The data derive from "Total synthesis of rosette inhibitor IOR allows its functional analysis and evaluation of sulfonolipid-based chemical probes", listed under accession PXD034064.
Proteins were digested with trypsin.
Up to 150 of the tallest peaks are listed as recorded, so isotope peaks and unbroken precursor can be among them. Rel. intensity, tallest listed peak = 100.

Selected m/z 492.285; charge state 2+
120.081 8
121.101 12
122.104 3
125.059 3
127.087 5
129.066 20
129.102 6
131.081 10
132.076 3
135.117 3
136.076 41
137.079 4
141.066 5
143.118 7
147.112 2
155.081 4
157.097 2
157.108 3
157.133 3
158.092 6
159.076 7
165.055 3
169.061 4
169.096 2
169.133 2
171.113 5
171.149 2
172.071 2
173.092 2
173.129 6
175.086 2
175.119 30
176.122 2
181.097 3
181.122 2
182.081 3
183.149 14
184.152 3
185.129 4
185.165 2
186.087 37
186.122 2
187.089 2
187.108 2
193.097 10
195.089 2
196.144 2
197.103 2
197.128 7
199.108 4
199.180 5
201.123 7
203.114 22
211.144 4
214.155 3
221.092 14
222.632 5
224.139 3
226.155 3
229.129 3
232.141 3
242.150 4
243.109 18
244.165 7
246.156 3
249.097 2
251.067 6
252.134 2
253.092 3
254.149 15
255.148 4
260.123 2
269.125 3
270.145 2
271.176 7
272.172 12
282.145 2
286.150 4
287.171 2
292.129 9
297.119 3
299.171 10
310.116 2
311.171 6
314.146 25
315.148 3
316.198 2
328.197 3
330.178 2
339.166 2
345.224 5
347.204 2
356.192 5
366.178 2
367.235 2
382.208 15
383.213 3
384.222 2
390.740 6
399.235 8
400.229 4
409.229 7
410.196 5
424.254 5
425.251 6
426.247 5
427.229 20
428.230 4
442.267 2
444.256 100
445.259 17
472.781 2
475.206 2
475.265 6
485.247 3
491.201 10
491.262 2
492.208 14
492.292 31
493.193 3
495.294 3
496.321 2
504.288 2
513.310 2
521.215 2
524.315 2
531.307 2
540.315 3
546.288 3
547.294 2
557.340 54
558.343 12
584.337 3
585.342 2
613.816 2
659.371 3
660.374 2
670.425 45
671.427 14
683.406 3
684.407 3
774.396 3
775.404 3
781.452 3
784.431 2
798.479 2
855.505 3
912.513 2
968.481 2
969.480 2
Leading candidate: AGGQIIPTAR
Posterior probability: 0.99
Alternative assignments: n/a
Monoisotopic mass: 982.5560 Da | Explained intensity: 51% | Bonds covered: 8 of 9 | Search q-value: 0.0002
Ions assigned:
m/z 444.256: y4
m/z 557.340: y5
m/z 670.425: y6
m/z 186.087: b3
m/z 175.119: y1
m/z 314.146: b4
m/z 129.066: b2
m/z 427.229: b5
m/z 243.109: internal GGQ
m/z 445.259: y4 iso1
m/z 671.427: y6 iso1
m/z 183.149: internal IP-CO
m/z 558.343: y5 iso1
m/z 299.171: internal GQI
m/z 399.235: a5
m/z 158.092: a3
m/z 390.740: y7-H2O^2
m/z 171.113: internal PT-CO
m/z 426.247: y4-H2O
m/z 356.192: internal GGQI
m/z 286.150: a4
m/z 428.230: b5 iso1
m/z 199.108: internal PT
m/z 242.150: internal QI
m/z 155.081: internal TA-H2O
m/z 211.144: internal IP
m/z 181.097: internal PT-H2O
m/z 540.315: b6
m/z 855.505: y8
m/z 214.155: internal QI-CO
m/z 781.452: y7-NH3
m/z 315.148: b4 iso1
m/z 246.156: y2
m/z 229.129: y2-NH3
m/z 184.152: internal IP-CO iso1
m/z 157.108: y1-H2O
m/z 297.119: b4-NH3
m/z 252.134: internal PTA-H2O
m/z 347.204: y3
m/z 187.089: b3 iso1
m/z 173.092: internal TA
m/z 176.122: y1 iso1
m/z 798.479: y7
m/z 330.178: y3-NH3
m/z 270.145: internal PTA